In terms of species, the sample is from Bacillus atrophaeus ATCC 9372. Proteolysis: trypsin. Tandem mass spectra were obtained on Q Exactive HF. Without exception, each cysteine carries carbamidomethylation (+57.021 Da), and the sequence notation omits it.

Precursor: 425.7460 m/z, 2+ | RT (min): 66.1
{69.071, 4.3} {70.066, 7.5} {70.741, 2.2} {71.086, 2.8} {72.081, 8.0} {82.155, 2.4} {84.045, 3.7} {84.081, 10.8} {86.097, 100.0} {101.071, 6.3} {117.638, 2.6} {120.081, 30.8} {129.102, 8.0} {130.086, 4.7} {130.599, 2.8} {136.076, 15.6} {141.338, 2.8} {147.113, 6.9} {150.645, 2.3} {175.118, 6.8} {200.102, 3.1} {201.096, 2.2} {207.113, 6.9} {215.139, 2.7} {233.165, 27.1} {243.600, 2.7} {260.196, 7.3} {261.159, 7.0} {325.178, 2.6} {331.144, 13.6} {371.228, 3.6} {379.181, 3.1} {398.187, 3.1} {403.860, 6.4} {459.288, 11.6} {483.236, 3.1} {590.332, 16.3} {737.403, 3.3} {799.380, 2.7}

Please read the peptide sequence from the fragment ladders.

At charge 2+, a precursor m/z of 425.7460 gives a neutral mass of 849.477 Da.

y series (read from the C-terminus; start 19.018, water plus a proton):
y1 147.113: +128.095 = K
y2 260.196: +113.083 = L/I
y4 459.288: +199.092 = a gap (could be A + Q, in either order)
y5 590.332: +131.044 = M
y6 737.403: +147.071 = F
Between the last y ion and the whole peptide (MH+): 113.08 = L/I

What the steps support is LFM{199.092}LK; they leave the rest open. Mass does not tell L from I, so L stands for either.

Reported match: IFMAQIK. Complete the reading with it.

199.092 = AQ (calculated 199.096)
The whole peptide comes to 849.478 Da, against 849.477 measured.

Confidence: near certain
Ion assignments:
ion	m/z
y1 +K	147.113
y2 +I	260.196
y4 +AQ	459.288
y5 +M	590.332
y6 +F	737.403
b2 +IF	261.159
y1-H2O	129.102
y1-NH3	130.086
y3-NH3	371.228
a2	233.165
internal-AQ	200.102
internal-MAQ	331.144
Imm-Q-NH3	84.045
Imm-K-NH3	84.081
Imm-L/I	86.097
Imm-Q	101.071
Imm-F	120.081